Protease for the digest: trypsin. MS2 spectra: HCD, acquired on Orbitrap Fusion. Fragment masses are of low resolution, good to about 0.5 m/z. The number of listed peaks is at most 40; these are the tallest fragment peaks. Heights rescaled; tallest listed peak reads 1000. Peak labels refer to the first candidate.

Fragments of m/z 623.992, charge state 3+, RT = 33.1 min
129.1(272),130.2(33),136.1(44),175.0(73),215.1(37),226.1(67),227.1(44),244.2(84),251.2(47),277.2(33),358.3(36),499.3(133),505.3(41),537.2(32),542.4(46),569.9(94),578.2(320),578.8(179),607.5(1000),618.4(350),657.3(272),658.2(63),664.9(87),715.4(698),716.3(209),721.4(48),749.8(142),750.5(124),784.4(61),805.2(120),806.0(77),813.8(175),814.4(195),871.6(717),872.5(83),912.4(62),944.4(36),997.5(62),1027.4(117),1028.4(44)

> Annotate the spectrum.
y1 +R 175.0 | y4 +AMQ 505.3 | y5 +L 618.4 | y6 +P 715.4 | y6²⁺ 358.3 | y8 +ND 944.4 | y10²⁺ +LR 607.5 | y11²⁺ +D 664.9 | y12²⁺ +I 721.4 | y13²⁺ +G 749.8 | y14²⁺ +Q 814.4 | y15²⁺ +D 871.6 | b2 +KD 244.2 | b4²⁺ +QG 215.1 | b6 +ID 657.3 | b10²⁺ 578.2 | b14²⁺ 784.4 | y14-H2O²⁺ 805.2 | b2-H2O 226.1 | b6 iso1 658.2 | y6 iso1 716.3

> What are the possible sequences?
* KDQGIDLRNDPLAMQR (99%)

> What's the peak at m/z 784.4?
It is b14²⁺ at m/z 784.4: the first 14 residues (KDQGIDLRNDPLAM), charge 2+.

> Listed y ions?
y1, y4, y5, y6, y8, y10, y11, y12, y13, y14 and y15.

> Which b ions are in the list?
b2, b4, b6, b10 and b14.

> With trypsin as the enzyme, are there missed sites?
The number of missed sites is 2: after K1 and R8.